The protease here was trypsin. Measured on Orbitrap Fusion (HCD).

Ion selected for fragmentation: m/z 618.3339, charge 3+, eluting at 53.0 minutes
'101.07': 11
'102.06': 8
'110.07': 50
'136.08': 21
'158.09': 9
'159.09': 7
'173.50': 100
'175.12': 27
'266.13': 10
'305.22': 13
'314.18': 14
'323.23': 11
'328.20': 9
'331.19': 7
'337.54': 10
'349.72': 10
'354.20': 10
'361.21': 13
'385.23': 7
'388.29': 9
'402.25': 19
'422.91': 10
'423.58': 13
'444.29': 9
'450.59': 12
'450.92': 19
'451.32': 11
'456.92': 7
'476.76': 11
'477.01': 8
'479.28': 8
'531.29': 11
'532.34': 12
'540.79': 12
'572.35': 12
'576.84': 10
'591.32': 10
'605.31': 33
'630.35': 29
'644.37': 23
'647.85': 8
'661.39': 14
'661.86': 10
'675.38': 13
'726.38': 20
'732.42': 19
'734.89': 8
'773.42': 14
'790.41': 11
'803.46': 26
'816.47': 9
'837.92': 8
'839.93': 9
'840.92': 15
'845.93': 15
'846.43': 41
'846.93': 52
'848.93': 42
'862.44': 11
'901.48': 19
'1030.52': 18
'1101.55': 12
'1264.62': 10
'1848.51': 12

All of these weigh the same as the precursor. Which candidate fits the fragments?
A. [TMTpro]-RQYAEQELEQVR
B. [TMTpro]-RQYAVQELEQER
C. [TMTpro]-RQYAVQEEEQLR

A, sequence [TMTpro]-RQYAEQELEQVR.

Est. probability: 0.99
Fragment annotation:
y1	175.12
y3	402.25
y4	531.29
y5	644.37
y6	773.42
y7	901.48
y8	1030.52
y9	1101.55
y10	1264.62
b5++	476.76
b6++	540.79
b7++	605.31
b8++	661.86
b9++	726.38
b10++	790.41
b11++	839.93
y1-NH3	158.09
y5-NH3++	314.18
b2-NH3	572.35
immonium Q	101.07
immonium E	102.06
immonium Y	136.08
tag ion	305.22